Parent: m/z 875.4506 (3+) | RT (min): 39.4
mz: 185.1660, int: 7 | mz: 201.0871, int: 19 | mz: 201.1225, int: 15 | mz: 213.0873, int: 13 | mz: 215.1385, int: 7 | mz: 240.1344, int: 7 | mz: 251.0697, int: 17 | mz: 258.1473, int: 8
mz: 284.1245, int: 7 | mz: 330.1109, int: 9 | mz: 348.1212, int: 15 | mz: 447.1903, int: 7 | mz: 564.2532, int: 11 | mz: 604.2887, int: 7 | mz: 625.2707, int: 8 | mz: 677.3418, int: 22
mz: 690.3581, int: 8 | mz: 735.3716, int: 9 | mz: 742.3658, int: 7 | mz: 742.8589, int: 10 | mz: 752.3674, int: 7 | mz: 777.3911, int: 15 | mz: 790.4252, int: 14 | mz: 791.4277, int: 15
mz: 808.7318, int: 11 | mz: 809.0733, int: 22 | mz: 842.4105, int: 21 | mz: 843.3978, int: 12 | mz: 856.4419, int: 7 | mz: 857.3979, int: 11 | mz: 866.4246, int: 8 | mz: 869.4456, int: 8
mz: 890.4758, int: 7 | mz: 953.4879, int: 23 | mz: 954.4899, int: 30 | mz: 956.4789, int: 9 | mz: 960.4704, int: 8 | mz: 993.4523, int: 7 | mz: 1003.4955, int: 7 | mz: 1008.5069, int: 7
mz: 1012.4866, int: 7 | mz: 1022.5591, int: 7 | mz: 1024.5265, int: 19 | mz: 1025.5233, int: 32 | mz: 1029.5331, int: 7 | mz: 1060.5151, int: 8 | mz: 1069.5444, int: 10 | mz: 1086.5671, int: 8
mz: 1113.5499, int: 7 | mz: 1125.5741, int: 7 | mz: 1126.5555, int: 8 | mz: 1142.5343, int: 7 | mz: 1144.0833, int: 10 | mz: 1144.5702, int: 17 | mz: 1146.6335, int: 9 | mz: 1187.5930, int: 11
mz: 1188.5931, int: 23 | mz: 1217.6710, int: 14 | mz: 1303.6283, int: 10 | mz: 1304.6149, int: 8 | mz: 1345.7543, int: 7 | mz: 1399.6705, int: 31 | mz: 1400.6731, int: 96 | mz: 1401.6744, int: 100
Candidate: VTHDEAVNEFHKAEETVSLLVEK
Posterior probability: 0.90
Mods: none; Formula: C115H182N30O40; Monoisotopic mass: 2623.3130 Da; Mass error: +6.5 ppm; Bond coverage: 10 of 22; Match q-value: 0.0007; Residues the ladder does not order: V1-T2, E5-V7, N8-F10, E14-S18, V21-K23
Ion assignments:
m/z 201.12: b2
m/z 1217.67: y11
m/z 564.25: b5-H2O
m/z 1144.08: y20++
m/z 1146.63: y10
m/z 1086.57: y19++
m/z 869.45: precursor-H2O+++
m/z 258.15: y2-H2O
m/z 1060.52: b19-NH3++
m/z 1012.49: b18++
m/z 1142.53: b10
m/z 1345.75: y12
m/z 1125.57: b20++
m/z 752.37: b7

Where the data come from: organism=Pocillopora acuta. The sample: material: whole larvae (pool of 10); time: planula larva. The proteins had been digested by trypsin. Fragmentation: HCD; instrument: Q Exactive HF.